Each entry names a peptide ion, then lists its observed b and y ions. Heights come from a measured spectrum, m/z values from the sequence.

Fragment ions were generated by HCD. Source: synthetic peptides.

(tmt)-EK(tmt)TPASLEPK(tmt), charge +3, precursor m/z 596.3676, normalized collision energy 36
(237.168 m/z, 8) <y2^2+>
(358.739 m/z, 8) <b2^2+>
(359.213 m/z, 6) <b1>
(376.276 m/z, 16) <y1>
(409.263 m/z, 21) <b3^2+>
(457.789 m/z, 1) <b4^2+>
(473.328 m/z, 100) <y2>
(485.792 m/z, 2) <y7^2+>
(493.308 m/z, 25) <b5^2+>
(536.316 m/z, 4) <y8^2+>
(536.824 m/z, 42) <b6^2+>
(593.366 m/z, 23) <b7^2+>
(602.371 m/z, 14) <y3>
(657.887 m/z, 56) <b8^2+>
(706.414 m/z, 3) <b9^2+>
(714.945 m/z, 7) <y9^2+>
(715.455 m/z, 13) <y4>
(716.471 m/z, 5) <b2>
(802.487 m/z, 14) <y5>
(873.524 m/z, 4) <y6>
(970.577 m/z, 17) <y7>
(985.608 m/z, 4) <b5>
(1071.625 m/z, 4) <y8>
(1072.640 m/z, 6) <b6>
(1185.724 m/z, 4) <b7>
(1314.767 m/z, 15) <b8>

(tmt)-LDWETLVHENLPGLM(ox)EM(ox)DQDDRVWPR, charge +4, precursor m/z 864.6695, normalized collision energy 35
(175.119 m/z, 14) <y1>
(272.172 m/z, 15) <y2>
(343.254 m/z, 10) <b1>
(357.214 m/z, 22) <y5^2+>
(414.727 m/z, 24) <y6^2+>
(458.281 m/z, 25) <b2>
(536.270 m/z, 27) <y8^2+>
(557.319 m/z, 7) <y4>
(593.784 m/z, 3) <y9^2+>
(612.335 m/z, 38) <b8^2+>
(626.282 m/z, 2) <y15^3+>
(644.361 m/z, 11) <b3>
(667.301 m/z, 3) <y10^2+>
(676.856 m/z, 48) <b9^2+>
(713.421 m/z, 18) <y5>
(733.878 m/z, 79) <b10^2+>
(773.403 m/z, 33) <b4>
(790.420 m/z, 39) <b11^2+>
(805.340 m/z, 1) <y12^2+>
(823.714 m/z, 3) <y20^3+>
(828.448 m/z, 17) <y6>
(838.946 m/z, 2) <b12^2+>
(861.409 m/z, 3) <y21^3+>
(874.451 m/z, 63) <b5>
(923.999 m/z, 3) <b14^2+>
(938.919 m/z, 23) <y15^2+>
(987.535 m/z, 83) <b6>
(995.461 m/z, 3) <y16^2+>
(1052.483 m/z, 9) <y17^2+>
(1071.533 m/z, 12) <y8>
(1086.603 m/z, 100) <b7>
(1117.004 m/z, 6) <y18^2+>
(1186.560 m/z, 3) <y9>
(1223.662 m/z, 4) <b8>
(1466.748 m/z, 3) <b10>
(1579.832 m/z, 3) <b11>

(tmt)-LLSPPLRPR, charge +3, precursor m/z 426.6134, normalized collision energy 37
(175.119 m/z, 16) <y1>
(271.182 m/z, 1) <y4^2+>
(272.172 m/z, 18) <y2>
(319.708 m/z, 10) <y5^2+>
(343.254 m/z, 47) <b1>
(368.235 m/z, 33) <y6^2+>
(411.751 m/z, 15) <y7^2+>
(428.273 m/z, 2) <y3>
(456.338 m/z, 67) <b2>
(468.293 m/z, 10) <y8^2+>
(503.834 m/z, 4) <b7^2+>
(541.357 m/z, 5) <y4>
(543.370 m/z, 100) <b3>
(552.361 m/z, 3) <b8^2+>
(638.410 m/z, 29) <y5>
(735.462 m/z, 27) <y6>
(822.494 m/z, 15) <y7>
(850.560 m/z, 1) <b6>
(935.578 m/z, 8) <y8>

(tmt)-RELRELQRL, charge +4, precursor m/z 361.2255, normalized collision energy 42
(132.102 m/z, 19) <y1>
(193.639 m/z, 49) <b1^2+>
(258.161 m/z, 83) <b2^2+>
(262.171 m/z, 27) <b4^3+>
(288.203 m/z, 22) <y2>
(305.185 m/z, 20) <b5^3+>
(314.703 m/z, 27) <b3^2+>
(385.566 m/z, 19) <b7^3+>
(386.271 m/z, 9) <b1>
(392.753 m/z, 11) <b4^2+>
(407.748 m/z, 57) <y6^2+>
(416.262 m/z, 100) <y3>
(464.290 m/z, 10) <y7^2+>
(513.817 m/z, 9) <b6^2+>
(528.812 m/z, 11) <y8^2+>
(529.346 m/z, 22) <y4>
(628.398 m/z, 19) <b3>
(658.388 m/z, 16) <y5>

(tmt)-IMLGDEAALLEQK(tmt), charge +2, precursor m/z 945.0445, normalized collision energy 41
(343.254 m/z, 100) <b1>
(376.276 m/z, 41) <y1>
(474.295 m/z, 78) <b2>
(504.334 m/z, 37) <y2>
(587.379 m/z, 25) <b3>
(633.377 m/z, 25) <y3>
(644.400 m/z, 10) <b4>
(746.461 m/z, 18) <y4>
(759.427 m/z, 48) <b5>
(859.545 m/z, 10) <y5>
(888.470 m/z, 29) <b6>
(930.582 m/z, 7) <y6>
(959.507 m/z, 29) <b7>
(1001.619 m/z, 5) <y7>
(1030.544 m/z, 30) <b8>
(1130.662 m/z, 4) <y8>
(1143.628 m/z, 12) <b9>
(1245.689 m/z, 1) <y9>
(1256.712 m/z, 4) <b10>
(1302.710 m/z, 4) <y10>
(1385.755 m/z, 2) <b11>
(1415.794 m/z, 2) <y11>
(1546.835 m/z, 2) <y12>